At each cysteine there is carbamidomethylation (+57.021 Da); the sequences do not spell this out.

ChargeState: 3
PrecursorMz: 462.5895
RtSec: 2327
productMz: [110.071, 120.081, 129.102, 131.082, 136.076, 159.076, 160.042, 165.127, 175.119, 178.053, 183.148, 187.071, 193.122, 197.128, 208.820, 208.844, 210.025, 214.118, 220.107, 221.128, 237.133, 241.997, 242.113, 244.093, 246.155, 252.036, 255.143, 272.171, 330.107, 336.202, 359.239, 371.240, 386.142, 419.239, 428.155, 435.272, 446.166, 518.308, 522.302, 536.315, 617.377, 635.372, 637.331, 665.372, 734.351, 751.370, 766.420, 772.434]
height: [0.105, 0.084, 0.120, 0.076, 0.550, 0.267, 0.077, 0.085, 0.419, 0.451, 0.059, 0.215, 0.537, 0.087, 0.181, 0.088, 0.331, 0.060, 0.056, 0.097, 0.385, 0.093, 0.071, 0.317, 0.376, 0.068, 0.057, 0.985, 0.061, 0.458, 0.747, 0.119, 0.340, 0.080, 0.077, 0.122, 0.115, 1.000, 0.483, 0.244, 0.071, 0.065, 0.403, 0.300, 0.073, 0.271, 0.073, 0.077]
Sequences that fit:
  VHVVTVNDYLAR - near certain
Modifications: none
Formula: C62H100N18O18
Calculated monoisotopic mass: 1384.7463 Da
Precursor mass error: +0.3 ppm
Bonds covered: 10 of 11
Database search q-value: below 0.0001
From protein: Protein translocase subunit SecA (secA, A0A9R0NSB5)
Precursor neutral mass: 1384.747 Da
Order not shown by the fragments: V1-H2
What each peak is:
y1	175.119
y2	246.155
y3	359.239
y4	522.302
y5	637.331
y6	751.370
b2	237.133
b3	336.202
b4	435.272
b5	536.315
y6-NH3	734.351
b5-H2O	518.308
b6-H2O	617.377
int. VN	214.118
Imm-H	110.071
Imm-Y	136.076

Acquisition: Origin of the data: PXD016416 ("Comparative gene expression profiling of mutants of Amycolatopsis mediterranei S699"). The specimen is from Amycolatopsis mediterranei S699. Sample conditions: material: cells. The proteins had been digested by trypsin. These spectra were measured on Q Exactive.